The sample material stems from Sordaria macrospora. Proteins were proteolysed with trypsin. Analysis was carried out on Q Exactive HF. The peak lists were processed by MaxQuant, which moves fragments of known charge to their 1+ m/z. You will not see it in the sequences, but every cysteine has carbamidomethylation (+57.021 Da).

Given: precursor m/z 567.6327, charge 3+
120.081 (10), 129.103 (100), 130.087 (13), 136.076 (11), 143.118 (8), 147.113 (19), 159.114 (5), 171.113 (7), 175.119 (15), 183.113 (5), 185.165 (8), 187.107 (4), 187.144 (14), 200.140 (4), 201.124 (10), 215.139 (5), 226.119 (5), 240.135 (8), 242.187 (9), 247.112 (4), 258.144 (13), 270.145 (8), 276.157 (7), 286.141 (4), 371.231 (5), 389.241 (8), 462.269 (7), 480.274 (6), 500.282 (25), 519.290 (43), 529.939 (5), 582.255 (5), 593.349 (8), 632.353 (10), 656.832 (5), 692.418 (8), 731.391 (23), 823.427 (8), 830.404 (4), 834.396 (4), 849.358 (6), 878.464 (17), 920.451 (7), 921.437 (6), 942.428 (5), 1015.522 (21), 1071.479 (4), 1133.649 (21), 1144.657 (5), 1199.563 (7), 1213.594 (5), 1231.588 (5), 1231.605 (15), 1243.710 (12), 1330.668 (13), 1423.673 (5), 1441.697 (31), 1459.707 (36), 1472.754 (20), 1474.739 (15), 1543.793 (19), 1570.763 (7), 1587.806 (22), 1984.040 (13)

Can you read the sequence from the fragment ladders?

With m/z 567.6327 and charge 3+, the precursor has a neutral mass of 1699.876 Da.

y ions read from the C-terminal end; the starting point is water plus a proton (19.018):
y1 147.113: +128.095 = K
y2 276.157: +129.044 = E
y3 389.241: +113.084 = L/I
y? 731.391: +342.150 = a gap, left open
y? 878.464: +147.073 = F
y? 1015.522: +137.058 = H
y? 1231.588: +216.066 = a gap consistent with D + T, or E + S
y? 1330.668: +99.080 = V
y? 1459.707: +129.039 = E
y? 1587.806: +128.099 = K
The last y ion falls 113.08 short of MH+, which corresponds to L/I

For the b series, read from the N-terminus and start from a proton (1.007):
b2 242.187: +241.180 = a gap consistent with K + L/I
b3 371.231: +129.044 = E
b? 823.427: +452.196 = a gap, left open

What the steps support is LKEV[216.066 Da]HF[342.150 Da]LEK; they leave the rest open. Mass does not tell L from I, so L stands for either.

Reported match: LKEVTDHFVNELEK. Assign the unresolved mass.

216.066: TD, 216.075 by calculation
342.150: VNE, 342.154 by calculation
The peptide's calculated mass is 1699.878 Da.

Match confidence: 0.99
Peak annotations: 120.081 F immonium; 129.103 y1-18; 130.087 y1-17; 147.113 y1; 242.187 b2; 258.144 y2-18; 276.157 y2; 371.231 b3; 389.241 y3; 529.939 y13^3; 656.832 b11^2; 731.391 y6; 823.427 b7; 878.464 y7; 1015.522 y8; 1213.594 y10-18; 1231.588 y10; 1330.668 y11; 1441.697 y12-18; 1459.707 y12; 1587.806 y13